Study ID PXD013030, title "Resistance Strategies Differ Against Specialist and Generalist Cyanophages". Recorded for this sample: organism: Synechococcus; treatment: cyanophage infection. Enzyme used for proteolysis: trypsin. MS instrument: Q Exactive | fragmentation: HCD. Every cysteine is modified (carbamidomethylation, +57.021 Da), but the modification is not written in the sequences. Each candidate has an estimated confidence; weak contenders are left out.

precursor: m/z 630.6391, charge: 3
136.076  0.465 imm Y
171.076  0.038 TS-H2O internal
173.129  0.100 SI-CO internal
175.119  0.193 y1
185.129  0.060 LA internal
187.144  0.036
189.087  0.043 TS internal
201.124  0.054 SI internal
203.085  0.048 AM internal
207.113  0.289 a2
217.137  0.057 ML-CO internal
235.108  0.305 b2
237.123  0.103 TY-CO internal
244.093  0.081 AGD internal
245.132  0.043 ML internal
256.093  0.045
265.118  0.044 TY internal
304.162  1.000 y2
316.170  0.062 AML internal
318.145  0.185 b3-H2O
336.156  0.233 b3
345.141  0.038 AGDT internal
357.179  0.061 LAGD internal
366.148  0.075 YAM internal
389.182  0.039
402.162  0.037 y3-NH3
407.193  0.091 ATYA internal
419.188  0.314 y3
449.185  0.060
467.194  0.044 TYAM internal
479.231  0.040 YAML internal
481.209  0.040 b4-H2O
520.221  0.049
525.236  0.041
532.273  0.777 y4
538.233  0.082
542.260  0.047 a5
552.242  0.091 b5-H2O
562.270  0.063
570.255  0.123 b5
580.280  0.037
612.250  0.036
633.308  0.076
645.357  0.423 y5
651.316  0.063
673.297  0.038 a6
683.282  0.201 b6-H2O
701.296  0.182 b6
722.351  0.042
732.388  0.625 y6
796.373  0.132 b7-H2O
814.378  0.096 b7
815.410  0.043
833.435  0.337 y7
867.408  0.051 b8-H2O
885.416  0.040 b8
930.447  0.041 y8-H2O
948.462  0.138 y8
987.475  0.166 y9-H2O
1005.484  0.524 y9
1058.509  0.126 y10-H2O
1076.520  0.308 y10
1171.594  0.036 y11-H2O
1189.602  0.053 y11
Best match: YATYAMLAGDTSILDER
Estimated probability: 99%
Modifications: none
Chemical formula: C82H128N20O29S
Calculated mass: 1888.8877 Da
Mass error: +4.1 ppm
Precursor neutral mass: 1888.895 Da